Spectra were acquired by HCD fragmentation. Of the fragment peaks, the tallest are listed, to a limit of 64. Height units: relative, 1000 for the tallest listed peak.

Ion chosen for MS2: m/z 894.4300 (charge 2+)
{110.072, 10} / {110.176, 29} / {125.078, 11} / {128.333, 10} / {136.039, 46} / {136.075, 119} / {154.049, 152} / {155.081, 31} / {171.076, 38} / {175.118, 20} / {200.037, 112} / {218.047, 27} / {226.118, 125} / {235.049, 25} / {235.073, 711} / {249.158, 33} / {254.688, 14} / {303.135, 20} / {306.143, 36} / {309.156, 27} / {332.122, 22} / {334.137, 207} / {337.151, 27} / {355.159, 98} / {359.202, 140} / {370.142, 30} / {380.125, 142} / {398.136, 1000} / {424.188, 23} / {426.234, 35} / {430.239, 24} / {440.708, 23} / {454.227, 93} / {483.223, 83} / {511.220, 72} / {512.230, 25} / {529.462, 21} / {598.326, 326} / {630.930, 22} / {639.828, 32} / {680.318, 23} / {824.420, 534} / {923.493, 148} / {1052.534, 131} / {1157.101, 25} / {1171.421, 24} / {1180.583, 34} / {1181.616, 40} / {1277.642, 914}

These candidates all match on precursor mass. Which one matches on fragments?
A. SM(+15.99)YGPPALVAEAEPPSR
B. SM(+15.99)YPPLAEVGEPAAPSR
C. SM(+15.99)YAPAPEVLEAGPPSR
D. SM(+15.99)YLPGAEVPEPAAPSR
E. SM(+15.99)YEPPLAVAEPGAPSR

Option D: SM(+15.99)YLPGAEVPEPAAPSR.

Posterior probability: 99%
Labelled peaks: [(136.075, "imm(Y)"), (155.081, "internal PG"), (171.076, "b_2-CH4SO"), (175.118, "y_1"), (226.118, "internal PGA"), (235.073, "b_2"), (334.137, "b_3-CH4SO"), (355.159, "internal PGAE"), (359.202, "y_3"), (370.142, "a_3"), (380.125, "b_3-H2O"), (398.136, "b_3"), (424.188, "internal M(+15.99)YL"), (430.239, "y_4"), (454.227, "internal PGAEV"), (483.223, "a_4"), (511.220, "b_4"), (598.326, "y_6"), (824.420, "y_8"), (923.493, "y_9"), (1052.534, "y_10"), (1180.583, "y_12"), (1277.642, "y_13")]